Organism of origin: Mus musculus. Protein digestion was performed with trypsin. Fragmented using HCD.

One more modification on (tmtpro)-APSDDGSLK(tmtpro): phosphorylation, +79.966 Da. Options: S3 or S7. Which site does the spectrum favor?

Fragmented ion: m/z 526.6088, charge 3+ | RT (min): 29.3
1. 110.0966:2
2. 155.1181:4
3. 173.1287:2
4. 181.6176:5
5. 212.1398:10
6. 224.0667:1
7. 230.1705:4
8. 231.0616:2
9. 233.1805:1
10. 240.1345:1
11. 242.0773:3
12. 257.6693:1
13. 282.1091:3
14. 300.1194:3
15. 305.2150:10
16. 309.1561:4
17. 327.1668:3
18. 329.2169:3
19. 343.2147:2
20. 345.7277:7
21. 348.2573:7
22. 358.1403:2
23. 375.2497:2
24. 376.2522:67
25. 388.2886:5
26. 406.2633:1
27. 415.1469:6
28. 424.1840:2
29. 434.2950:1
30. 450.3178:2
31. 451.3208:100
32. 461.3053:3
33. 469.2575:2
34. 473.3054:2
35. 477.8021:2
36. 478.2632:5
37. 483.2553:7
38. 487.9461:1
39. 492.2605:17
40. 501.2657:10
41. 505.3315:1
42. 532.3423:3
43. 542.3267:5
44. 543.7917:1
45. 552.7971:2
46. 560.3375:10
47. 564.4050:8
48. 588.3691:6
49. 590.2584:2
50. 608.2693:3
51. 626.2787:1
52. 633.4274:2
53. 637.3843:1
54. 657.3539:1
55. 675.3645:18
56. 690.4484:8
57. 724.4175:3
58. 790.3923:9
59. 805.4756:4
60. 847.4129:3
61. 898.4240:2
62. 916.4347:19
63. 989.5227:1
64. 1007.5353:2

The ion evidence from b3 at 560.3375, b4 at 675.3645 and b5 at 790.3923 matches a modified S7 and not a modification on S3. S7 is the site: (tmtpro)-APSDDGS(ph)LK(tmtpro).

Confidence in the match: 99%
Fragment assignments: y1 451.3208 | y2 564.4050 | b1 376.2522 | b2 473.3054 | b3 560.3375 | b4 675.3645 | b5 790.3923 | b6 847.4129 | y1-NH3 434.2950 | y3-H3PO4 633.4274 | y4-H3PO4 690.4484 | y4-H3PO4 2+ 345.7277 | y5-H3PO4 805.4756 | y7-H3PO4 1007.5353 | y8-H3PO4 2+ 552.7971 | b3-H2O 542.3267 | b4-H2O 657.3539 | b7-H3PO4 916.4347 | a1 348.2573 | a3 532.3423 | int(DD) 231.0616 | int(PSD-H2O) 282.1091 | int(PSD) 300.1194 | int(PSDD) 415.1469 | whole tag 305.2150